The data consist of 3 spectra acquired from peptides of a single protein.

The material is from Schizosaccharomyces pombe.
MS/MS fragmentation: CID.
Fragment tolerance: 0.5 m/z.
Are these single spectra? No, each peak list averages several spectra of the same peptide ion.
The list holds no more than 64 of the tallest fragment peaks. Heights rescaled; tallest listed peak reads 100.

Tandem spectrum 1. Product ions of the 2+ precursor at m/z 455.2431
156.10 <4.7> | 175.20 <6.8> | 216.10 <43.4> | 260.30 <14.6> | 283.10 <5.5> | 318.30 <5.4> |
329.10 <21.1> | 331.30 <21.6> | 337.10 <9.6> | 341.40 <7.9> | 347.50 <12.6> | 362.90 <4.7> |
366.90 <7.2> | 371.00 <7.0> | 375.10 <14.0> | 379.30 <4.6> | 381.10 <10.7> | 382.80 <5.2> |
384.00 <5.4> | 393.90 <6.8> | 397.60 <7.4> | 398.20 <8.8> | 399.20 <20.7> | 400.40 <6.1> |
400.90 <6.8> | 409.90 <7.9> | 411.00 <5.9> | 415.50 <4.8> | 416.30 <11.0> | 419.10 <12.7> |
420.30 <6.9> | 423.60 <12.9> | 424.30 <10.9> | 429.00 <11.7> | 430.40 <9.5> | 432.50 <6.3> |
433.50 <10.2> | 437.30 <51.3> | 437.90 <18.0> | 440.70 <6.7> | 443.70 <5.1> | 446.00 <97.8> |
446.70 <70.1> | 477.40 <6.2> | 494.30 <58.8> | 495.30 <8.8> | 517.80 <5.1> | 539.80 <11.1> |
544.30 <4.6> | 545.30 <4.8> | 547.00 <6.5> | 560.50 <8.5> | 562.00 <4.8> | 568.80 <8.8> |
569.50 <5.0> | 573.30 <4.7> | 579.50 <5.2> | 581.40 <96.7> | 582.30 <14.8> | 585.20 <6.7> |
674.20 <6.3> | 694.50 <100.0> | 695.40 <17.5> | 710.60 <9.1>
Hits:
#1 TNLSYGVR (0.98)
Assignments: 175.20 = y1+, 216.10 = b2+, 331.30 = y3+, 398.20 = b4-H2O+, 399.20 = b4-NH3+, 400.40 = b4-NH3+ 13C, 416.30 = b4+, 446.00 = precursor-H2O++, 477.40 = y4-NH3+, 494.30 = y4+, 495.30 = y4+ 13C, 579.50 = b5+, 581.40 = y5+, 582.30 = y5+ 13C, 694.50 = y6+, 695.40 = y6+ 13C

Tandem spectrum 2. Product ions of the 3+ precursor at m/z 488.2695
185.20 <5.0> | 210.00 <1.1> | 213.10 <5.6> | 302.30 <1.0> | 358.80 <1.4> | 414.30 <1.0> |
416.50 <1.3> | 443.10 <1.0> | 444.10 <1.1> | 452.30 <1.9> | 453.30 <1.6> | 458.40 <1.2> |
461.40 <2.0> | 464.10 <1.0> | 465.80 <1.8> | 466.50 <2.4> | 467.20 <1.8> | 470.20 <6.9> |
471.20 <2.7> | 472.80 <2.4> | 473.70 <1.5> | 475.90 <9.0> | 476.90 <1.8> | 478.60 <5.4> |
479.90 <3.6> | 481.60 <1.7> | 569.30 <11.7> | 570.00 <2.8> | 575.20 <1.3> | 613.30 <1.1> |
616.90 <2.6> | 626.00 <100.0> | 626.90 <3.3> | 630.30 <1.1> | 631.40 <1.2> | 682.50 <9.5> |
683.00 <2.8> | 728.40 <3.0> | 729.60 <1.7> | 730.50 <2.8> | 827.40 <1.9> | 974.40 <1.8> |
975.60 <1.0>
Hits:
#1 VLLYFVDSIHEK (0.99)
Assignments: 185.20 = a2+, 213.10 = b2+, 569.30 = y9++, 616.90 = y10-H2O++, 626.00 = y10++, 682.50 = y11++, 728.40 = y6+, 729.60 = y6+ 13C

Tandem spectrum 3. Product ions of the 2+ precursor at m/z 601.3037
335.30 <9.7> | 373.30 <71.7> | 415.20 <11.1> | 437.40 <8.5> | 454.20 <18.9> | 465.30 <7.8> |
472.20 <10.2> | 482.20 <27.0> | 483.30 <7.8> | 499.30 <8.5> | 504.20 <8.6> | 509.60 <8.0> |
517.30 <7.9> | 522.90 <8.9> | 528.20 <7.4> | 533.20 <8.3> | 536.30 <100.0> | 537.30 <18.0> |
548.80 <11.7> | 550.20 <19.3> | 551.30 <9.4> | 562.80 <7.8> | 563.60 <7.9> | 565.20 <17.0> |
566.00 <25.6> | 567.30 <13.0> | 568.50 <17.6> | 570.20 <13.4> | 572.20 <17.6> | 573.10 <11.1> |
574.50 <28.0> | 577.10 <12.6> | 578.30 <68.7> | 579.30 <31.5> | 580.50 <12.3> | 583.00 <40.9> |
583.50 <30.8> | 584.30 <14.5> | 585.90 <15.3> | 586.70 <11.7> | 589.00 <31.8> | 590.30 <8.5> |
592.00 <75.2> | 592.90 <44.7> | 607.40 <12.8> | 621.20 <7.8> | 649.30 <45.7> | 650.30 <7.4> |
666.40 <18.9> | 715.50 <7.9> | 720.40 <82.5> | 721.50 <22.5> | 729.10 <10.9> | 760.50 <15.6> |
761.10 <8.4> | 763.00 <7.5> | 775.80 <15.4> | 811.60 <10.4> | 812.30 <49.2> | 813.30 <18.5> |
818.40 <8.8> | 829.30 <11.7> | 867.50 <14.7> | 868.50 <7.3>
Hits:
#1 YGNFIAYPTR (0.99)
Assignments: 373.30 = y3+, 454.20 = a4+, 465.30 = b4-NH3+, 482.20 = b4+, 483.30 = b4+ 13C, 536.30 = y4+, 537.30 = y4+ 13C, 578.30 = b5-NH3+, 579.30 = b5-NH3+ 13C, 590.30 = y5-NH3+, 592.00 = precursor-H2O++, 607.40 = y5+, 649.30 = b6-NH3+, 650.30 = b6-NH3+ 13C, 666.40 = b6+, 720.40 = y6+, 721.50 = y6+ 13C, 867.50 = y7+, 868.50 = y7+ 13C

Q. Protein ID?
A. Pof6 interactor protein 1 (sip1, O42998).